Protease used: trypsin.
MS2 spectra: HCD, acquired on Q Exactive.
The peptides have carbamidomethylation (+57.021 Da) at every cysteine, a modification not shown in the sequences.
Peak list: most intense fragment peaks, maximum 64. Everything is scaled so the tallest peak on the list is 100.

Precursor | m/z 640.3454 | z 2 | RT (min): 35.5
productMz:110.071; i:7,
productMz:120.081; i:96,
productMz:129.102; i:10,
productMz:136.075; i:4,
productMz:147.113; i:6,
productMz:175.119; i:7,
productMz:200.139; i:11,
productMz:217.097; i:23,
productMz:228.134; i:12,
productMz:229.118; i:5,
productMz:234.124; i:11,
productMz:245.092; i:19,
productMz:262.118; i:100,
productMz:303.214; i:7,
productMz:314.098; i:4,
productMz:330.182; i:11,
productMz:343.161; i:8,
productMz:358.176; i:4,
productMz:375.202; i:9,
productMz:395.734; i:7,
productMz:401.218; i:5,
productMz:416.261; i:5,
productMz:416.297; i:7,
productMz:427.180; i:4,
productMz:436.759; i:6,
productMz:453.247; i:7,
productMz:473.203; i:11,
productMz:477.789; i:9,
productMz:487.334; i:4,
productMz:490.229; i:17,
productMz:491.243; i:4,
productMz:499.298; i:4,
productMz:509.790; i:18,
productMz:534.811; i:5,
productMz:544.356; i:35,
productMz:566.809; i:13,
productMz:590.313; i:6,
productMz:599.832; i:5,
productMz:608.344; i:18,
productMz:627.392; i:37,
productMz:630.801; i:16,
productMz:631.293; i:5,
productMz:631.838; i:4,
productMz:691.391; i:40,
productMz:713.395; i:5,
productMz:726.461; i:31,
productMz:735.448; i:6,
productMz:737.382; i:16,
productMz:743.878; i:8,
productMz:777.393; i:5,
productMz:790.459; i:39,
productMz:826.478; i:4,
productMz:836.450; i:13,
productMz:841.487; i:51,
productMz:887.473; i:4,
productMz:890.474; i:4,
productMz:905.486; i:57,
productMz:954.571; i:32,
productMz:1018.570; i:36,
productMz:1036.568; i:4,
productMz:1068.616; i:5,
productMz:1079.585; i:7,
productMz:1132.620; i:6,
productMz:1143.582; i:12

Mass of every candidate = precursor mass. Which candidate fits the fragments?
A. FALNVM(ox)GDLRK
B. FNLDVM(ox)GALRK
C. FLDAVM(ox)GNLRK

Option B. b and y ion matches: 5 for A, 17 for B and 5 for C.

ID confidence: almost certain
Ion assignments: y1 at 147.113, y2 at 303.214, y3 at 416.297, y4 at 487.334, y5 at 544.356, y6 at 691.391, y7 at 790.459, y7²⁺ at 395.734, y8 at 905.486, y8²⁺ at 453.247, y9 at 1018.570, y9²⁺ at 509.790, y10 at 1132.620, y10²⁺ at 566.809, b2 at 262.118, b3 at 375.202, b4 at 490.229, y1-H2O at 129.102, y6-CH4SO at 627.392, y7-CH4SO at 726.461, y8-CH4SO at 841.487, y8-H2O at 887.473, y9-CH4SO at 954.571, y9-CH4SO²⁺ at 477.789, y10-CH4SO at 1068.616, y10-CH4SO²⁺ at 534.811, b2-NH3 at 245.092, b3-NH3 at 358.176, b4-NH3 at 473.203, a2 at 234.124, precursor-CH4SO²⁺ at 608.344, internal NL-CO at 200.139, internal NL at 228.134, internal LD at 229.118, internal NLD at 343.161, imm F at 120.081